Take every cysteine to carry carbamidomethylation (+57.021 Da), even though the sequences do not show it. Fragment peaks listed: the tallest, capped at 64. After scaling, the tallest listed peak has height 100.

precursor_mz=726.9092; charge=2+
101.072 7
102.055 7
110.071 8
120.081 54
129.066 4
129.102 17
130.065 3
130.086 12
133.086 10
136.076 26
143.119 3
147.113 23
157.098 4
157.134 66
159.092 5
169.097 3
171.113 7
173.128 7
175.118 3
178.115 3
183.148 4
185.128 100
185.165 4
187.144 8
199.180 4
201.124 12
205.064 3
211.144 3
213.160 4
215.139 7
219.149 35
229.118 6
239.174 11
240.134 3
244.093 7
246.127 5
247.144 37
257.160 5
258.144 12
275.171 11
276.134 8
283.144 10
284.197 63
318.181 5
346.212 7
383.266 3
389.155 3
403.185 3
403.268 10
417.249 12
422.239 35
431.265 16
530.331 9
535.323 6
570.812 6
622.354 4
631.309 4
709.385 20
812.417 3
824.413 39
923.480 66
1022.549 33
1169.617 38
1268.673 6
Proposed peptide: AIVFVVDSSIFQK
ID confidence: 0.99
Formula: C69H109N15O19; Intensity explained: 79%; Bonds covered: 11 of 12; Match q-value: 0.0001; Protein: Signal recognition particle receptor subunit beta (srprb, Q6DGW3); Residues: 134-146; Protein's organism: Danio rerio
Matched peaks:
y1	147.113
y2	275.171
y3	422.239
y4	535.323
y5	622.354
y6	709.385
y7	824.413
y8	923.480
y9	1022.549
y10	1169.617
b2	185.128
b3	284.197
b4	431.265
b5	530.331
y1-H2O	129.102
y1-NH3	130.086
y2-H2O	257.160
y2-NH3	258.144
a2	157.134
a4	403.268
int SI-CO	173.128
int IV-CO	185.165
int SI	201.124
int IV	213.160
int VF-CO	219.149
int VF	247.144
int FQ	276.134
int VFV	346.212
int DSSI	403.185
Q immonium	101.072
F immonium	120.081

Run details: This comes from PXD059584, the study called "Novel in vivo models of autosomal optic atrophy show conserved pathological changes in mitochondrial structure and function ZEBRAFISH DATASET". The sample comes from Danio rerio. Recorded for this sample: material: larval heads. The sample was digested using trypsin. Spectrometer: Q Exactive. Where isotope peaks gave a fragment's charge, it was converted to its singly charged m/z.